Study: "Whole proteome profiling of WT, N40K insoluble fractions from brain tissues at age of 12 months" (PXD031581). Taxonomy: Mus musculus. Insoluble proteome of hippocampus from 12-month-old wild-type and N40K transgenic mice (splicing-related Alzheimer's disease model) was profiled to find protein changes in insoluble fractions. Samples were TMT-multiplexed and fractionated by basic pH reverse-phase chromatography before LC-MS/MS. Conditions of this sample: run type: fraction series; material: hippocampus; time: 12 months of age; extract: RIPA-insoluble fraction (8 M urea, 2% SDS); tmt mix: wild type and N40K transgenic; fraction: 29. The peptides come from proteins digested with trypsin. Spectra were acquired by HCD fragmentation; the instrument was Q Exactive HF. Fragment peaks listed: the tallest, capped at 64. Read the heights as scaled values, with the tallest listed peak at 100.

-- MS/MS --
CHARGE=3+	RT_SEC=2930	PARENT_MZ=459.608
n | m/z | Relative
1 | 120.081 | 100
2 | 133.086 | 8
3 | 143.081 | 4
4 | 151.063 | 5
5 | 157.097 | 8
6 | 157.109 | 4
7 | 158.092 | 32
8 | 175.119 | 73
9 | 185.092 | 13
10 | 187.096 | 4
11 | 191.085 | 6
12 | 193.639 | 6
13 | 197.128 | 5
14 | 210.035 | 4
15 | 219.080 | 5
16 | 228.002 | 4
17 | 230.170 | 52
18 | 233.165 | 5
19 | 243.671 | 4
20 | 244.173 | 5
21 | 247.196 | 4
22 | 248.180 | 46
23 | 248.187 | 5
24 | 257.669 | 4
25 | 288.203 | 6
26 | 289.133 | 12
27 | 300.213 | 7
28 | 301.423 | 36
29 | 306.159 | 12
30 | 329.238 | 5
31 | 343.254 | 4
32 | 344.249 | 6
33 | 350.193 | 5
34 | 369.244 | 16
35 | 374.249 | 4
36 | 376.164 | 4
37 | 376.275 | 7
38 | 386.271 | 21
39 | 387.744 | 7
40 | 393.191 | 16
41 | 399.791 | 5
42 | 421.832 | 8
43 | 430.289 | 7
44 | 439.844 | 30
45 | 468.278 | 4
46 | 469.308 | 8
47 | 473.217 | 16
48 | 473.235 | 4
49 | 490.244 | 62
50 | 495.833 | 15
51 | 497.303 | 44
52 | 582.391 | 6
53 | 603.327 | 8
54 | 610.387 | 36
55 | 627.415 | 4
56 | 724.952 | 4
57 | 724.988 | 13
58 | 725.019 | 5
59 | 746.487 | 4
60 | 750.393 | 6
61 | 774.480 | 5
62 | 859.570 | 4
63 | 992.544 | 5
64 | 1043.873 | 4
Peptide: (+229.16)-RQLFLPSMR [99%]
Mods: a TMT 6/10/11-plex tag on the N-terminus; Formula: C59[13C]4H106N17[15N]O14S; Calculated mass: 1375.7961 Da; Share of listed intensity explained: 64%; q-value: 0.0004; Stretches of unproven order: none
Assigned peaks:
120.08 → immonium F
157.10 → internal PS-CO
157.11 → y1-H2O
158.09 → y1-NH3
175.12 → y1
185.09 → internal PS
191.09 → internal SM-CO
193.64 → b1++
219.08 → internal SM
230.17 → cleaved tag
257.67 → b2++
289.13 → y2-NH3
306.16 → y2
376.16 → y3-NH3
386.27 → b1
387.74 → b4++
393.19 → y3
473.22 → y4-NH3
490.24 → y4
497.30 → b2-NH3
603.33 → y5
610.39 → b3-NH3
627.42 → b3
746.49 → a4
750.39 → y6
774.48 → b4